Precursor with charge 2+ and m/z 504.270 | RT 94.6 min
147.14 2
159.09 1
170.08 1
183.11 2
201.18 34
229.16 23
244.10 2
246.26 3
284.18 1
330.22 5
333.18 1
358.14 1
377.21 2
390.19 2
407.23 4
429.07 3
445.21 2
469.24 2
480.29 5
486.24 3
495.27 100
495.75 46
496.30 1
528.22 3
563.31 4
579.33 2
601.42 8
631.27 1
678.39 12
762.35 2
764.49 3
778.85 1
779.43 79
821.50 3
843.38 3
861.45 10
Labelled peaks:
- 147.14: y1 +K
- 601.42: y5
- 764.49: y6 +Y
- 821.50: y7 +G
- 244.10: b2 +WG
- 407.23: b3 +Y
- 861.45: b7
- 486.24: b4-H2O
- 843.38: b7-H2O
- 495.27: p-H2O++
First choice: WGYPLMLK [near certain, 98%]
Chemical formula: C50H74N10O10S | Monoisotopic mass: 1006.5310 Da | Intensity explained: 37% | Bond coverage: 4 of 7 | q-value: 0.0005 | Protein: phosphoribosylaminoimidazole carboxylase (AB1Y20_005182, A0AB34J549) | Protein positions: 153-160 | Species: Prymnesium parvum | Observed mass: 1006.525 Da | Stretches of unproven order: P4-L7

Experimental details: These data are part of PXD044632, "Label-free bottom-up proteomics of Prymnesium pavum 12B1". The specimen is from Prymnesium parvum. Bottom-up label-free proteomics of the haptophyte alga Prymnesium parvum strain 12B1, aimed at finding tryptic peptides that confirm expression of the putative giant PKZILLA polyketide synthase proteins. One cell pellet was digested and injected three times as technical replicates. Experimental condition: strain: 12B1; material: lyophilized cell pellet; extract: tryptic peptides (urea/SDS lysate). Digestion enzyme: trypsin. Setup: Orbitrap Fusion, CID. Low-resolution MS/MS; allow 0.5 m/z on fragment masses.